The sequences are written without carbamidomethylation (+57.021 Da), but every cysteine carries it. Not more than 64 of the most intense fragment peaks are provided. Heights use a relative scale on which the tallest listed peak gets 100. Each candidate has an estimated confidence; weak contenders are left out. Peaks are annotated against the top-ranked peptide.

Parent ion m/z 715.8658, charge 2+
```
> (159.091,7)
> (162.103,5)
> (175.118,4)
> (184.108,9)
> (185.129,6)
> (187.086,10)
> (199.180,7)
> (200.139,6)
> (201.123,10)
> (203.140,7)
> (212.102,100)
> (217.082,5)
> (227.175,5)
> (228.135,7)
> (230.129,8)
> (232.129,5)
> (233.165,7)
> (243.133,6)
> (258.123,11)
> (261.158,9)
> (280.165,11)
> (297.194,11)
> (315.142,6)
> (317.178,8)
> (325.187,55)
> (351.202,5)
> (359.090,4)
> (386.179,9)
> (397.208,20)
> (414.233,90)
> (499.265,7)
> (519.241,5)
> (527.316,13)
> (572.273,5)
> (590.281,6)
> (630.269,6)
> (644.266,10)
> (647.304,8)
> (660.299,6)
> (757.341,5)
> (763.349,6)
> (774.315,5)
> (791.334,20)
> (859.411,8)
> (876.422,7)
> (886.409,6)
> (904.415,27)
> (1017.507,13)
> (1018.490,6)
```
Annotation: 203.140 y2 +LA; 317.178 y3 +N; 414.233 y4 +P; 527.316 y5 +I; 258.123 b2 +AW; 386.179 b3 +Q; 644.266 b5 +EE; 791.334 b6 +F; 904.415 b7 +L; 1017.507 b8 +I; 185.129 y2-18; 397.208 y4-17; 774.315 b6-17; 886.409 b7-18; 230.129 a2; 876.422 a7; 184.108 internal PN-28; 199.180 internal LI-28; 200.139 internal NL-28; 212.102 internal PN; 227.175 internal LI; 228.135 internal NL; 233.165 internal FL-28; 261.158 internal FL; 315.142 internal WQ; 325.187 internal IPN; 519.241 internal EEFL; 159.091 Imm-W
Best match: AWQEEFLIPNLA
Probability: 0.99
Modifications: none; Molecular formula: C68H99N15O19; Monoisotopic mass: 1429.7242 Da; Precursor error: -5.0 ppm; Cleavages seen: 8 of 11; Observed mass: 1429.717 Da; Residues whose order the peaks leave open: A1-W2, L11-A12

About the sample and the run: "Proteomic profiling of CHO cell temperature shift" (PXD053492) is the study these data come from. Taxonomy: Cricetulus griseus. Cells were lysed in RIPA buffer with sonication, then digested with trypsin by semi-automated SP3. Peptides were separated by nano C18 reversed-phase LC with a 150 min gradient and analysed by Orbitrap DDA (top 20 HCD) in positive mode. The sample: strain: CHO-K1 (monoclonal antibody producing); material: cells; medium: SFM-II; treatment: temperature shift to 31 °C. The proteins underwent trypsin digestion. The measurements used Orbitrap Eclipse as the mass spectrometer and HCD for fragmentation.